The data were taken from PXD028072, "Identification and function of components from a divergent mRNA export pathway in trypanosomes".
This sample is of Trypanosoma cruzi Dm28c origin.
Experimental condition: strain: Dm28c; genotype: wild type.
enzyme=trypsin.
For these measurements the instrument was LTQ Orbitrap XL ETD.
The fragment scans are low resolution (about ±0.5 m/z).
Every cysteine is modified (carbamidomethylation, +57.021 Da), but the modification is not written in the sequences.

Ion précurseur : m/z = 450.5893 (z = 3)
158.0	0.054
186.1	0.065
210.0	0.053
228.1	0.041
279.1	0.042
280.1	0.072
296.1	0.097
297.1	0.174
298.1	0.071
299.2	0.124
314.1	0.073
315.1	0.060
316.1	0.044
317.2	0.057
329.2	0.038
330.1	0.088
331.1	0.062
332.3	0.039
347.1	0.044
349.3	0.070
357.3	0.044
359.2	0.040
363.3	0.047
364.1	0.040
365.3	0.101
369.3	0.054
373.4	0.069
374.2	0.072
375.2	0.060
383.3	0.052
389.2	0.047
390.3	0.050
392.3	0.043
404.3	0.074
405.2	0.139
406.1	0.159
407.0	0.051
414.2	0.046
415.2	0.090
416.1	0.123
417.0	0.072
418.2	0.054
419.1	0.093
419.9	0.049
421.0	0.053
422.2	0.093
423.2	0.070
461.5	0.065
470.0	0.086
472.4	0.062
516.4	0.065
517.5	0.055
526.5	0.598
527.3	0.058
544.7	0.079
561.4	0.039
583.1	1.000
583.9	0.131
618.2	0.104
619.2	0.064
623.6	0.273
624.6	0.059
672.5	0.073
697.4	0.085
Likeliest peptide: NALLQINEHVAK
P(correct): 0.99
Calculated monoisotopic mass: 1348.7463 Da; Precursor error: -0.2 ppm; Protein match: carbamoyl-phosphate synthase (ammonia) (TCDM_06187, V5DDF4); Location: 500-511; Taxon: Trypanosoma cruzi; Measured neutral mass: 1348.746 Da; Order taken from the database: N7-H9, V10-K12
Labelled peaks:
y10++ 583.1
y9++ 526.5
y7++ 406.1
b3 299.2
y11++ 618.2
y8++ 470.0
y6 697.4
b2 186.1
y3 317.2
a2 158.0